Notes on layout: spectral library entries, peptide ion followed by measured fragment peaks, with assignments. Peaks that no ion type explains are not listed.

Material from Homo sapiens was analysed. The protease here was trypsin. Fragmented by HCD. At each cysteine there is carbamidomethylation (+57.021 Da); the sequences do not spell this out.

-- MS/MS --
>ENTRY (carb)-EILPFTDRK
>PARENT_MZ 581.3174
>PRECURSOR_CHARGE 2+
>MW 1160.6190
# m/z (Th), Abundance, Ion
84.0448, 72, Imm-E-H2O
84.0813, 92, Imm-K-NH3
86.0969, 469, Imm-L/I
88.0398, 23, Imm-D
102.0554, 73, Imm-E
120.0810, 148, Imm-F
129.1025, 102, y1-H2O
130.0863, 53, y1-NH3
145.0609, 60, a1
147.1127, 64, y1
173.0557, 490, b1
258.1446, 107, a2
286.1396, 570, b2
303.2141, 60, y2
373.2036, 24, y6-H2O++
382.2083, 193, y6++
399.2221, 46, b3
438.7513, 53, y7++
461.2012, 10, PFTD internal
519.2894, 46, y4
617.3016, 31, PFTDR internal
666.3601, 58, y5
745.4033, 40, y6-H2O
746.3892, 55, y6-NH3
763.4097, 1000, y6
876.4926, 99, y7
989.5716, 10, y8
Match confidence: 99%

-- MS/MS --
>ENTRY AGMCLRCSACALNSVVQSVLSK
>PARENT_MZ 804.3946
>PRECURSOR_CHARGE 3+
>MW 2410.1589
# m/z (Th), Abundance, Ion
228.1344, 77, LN internal
234.1451, 202, y2
297.1577, 111, LNS-H2O internal
315.1678, 94, LNS internal
347.2291, 233, y3
446.2930, 83, y4
533.3297, 276, y5
575.2315, 63, b10-H2O++
584.2289, 216, b10++
619.7507, 182, b11++
661.3887, 404, y6
689.3243, 182, b6
760.4554, 1000, y7
767.8272, 83, b14-H2O++
776.8292, 168, b14++
859.5167, 396, y8
936.3846, 173, b8
946.5544, 573, y9
1007.4133, 420, b9
1042.5872, 98, y10-H2O
1043.5729, 232, y10-NH3
1060.6085, 870, y10
1156.6566, 103, y11-NH3
1167.4418, 244, b10
1173.6859, 300, y11
1238.4873, 523, b11
1244.7162, 81, y12
1351.5846, 273, b12
Match confidence: 99%